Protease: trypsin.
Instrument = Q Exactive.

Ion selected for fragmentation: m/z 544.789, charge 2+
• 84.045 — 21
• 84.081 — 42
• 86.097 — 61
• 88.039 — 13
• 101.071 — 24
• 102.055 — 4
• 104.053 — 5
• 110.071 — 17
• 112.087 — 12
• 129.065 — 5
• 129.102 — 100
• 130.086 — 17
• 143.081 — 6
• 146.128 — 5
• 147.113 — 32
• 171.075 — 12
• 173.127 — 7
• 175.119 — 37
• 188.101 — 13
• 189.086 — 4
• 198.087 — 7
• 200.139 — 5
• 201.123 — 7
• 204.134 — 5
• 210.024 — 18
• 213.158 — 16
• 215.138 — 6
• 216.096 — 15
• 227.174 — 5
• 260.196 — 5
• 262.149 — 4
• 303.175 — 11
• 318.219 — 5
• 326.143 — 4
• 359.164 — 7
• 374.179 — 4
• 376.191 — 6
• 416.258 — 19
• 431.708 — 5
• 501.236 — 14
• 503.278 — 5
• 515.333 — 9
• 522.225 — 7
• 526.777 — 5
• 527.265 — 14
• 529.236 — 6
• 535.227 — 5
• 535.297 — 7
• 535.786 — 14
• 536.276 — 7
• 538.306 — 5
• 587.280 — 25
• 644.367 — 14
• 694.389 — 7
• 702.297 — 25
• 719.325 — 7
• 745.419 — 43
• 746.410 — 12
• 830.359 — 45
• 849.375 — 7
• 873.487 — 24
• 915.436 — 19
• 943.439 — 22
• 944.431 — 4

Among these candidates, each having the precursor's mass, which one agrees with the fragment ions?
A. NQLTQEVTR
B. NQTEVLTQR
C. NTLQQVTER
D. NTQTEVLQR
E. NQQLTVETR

D, which is NTQTEVLQR.

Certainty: firm, 99%
Fragment ions:
- y(1), 175.119
- y(2), 303.175
- y(3), 416.258
- y(4), 515.333
- y(5), 644.367
- y(6), 745.419
- y(7), 873.487
- b(2), 216.096
- b(2)-18, 198.087
- b(3)-18, 326.143
- a(2), 188.101
- precursor-18^2, 535.786
- precursor-17^2, 536.276
- Imm-E-18, 84.045
- Imm-L/I, 86.097
- Imm-Q, 101.071
- Imm-E, 102.055
- Imm-R-17, 112.087